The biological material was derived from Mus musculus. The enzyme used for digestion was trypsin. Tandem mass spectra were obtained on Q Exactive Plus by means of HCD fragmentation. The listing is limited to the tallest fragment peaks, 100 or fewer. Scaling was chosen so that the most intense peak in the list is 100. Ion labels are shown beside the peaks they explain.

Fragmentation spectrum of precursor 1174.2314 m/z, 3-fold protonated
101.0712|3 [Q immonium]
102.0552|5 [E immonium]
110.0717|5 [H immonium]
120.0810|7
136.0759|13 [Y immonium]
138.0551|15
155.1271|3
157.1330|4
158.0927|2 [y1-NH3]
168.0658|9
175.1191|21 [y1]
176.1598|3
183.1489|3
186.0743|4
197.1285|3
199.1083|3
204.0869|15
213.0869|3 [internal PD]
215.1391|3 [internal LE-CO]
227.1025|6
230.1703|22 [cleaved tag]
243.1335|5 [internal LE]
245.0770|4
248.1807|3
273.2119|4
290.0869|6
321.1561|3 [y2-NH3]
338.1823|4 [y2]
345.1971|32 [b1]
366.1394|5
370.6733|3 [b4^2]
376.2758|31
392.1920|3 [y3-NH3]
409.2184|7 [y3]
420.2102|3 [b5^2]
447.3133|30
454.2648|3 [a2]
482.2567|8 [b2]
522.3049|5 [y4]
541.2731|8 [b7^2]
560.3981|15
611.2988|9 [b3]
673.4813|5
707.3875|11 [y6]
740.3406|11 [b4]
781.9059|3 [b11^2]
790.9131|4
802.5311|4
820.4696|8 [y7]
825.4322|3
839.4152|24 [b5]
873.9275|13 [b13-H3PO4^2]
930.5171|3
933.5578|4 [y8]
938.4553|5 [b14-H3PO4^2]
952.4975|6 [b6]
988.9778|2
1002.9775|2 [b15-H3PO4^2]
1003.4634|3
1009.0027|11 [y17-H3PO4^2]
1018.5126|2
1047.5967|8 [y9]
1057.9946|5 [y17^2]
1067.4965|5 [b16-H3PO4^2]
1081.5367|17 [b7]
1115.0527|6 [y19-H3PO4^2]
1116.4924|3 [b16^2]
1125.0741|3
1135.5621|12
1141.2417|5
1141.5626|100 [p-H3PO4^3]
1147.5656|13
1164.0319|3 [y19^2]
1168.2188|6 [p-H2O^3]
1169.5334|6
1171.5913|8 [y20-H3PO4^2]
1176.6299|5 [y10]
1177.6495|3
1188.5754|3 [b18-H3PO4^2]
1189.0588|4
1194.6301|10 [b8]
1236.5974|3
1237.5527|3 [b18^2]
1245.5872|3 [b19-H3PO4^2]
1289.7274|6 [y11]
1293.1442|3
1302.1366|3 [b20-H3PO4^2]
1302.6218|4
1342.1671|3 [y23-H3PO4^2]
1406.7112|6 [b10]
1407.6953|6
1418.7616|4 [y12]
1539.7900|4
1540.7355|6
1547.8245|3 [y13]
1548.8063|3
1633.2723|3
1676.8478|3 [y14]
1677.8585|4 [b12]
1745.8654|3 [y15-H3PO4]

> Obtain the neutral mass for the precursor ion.
Take the m/z, subtract 1.00728, multiply what remains by 3, and you get 3519.672 Da.

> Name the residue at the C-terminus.
Arginine, i.e. R.

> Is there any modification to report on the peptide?
Yes, list a TMT 6/10/11-plex tag on the N-terminus and phosphorylation on S13.

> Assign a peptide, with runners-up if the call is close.
* (tmt)-DHEEVLEIPDRDS(ph)EEELENIIGQIAYR (99%)

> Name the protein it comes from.
Band 3 anion transport protein (Slc4a1, P04919), residues 6 to 32.

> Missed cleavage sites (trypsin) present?
1 missed: after R11.

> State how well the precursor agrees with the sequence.
Taking 1174.2276 as the calculated m/z, the error equals +3.2 ppm.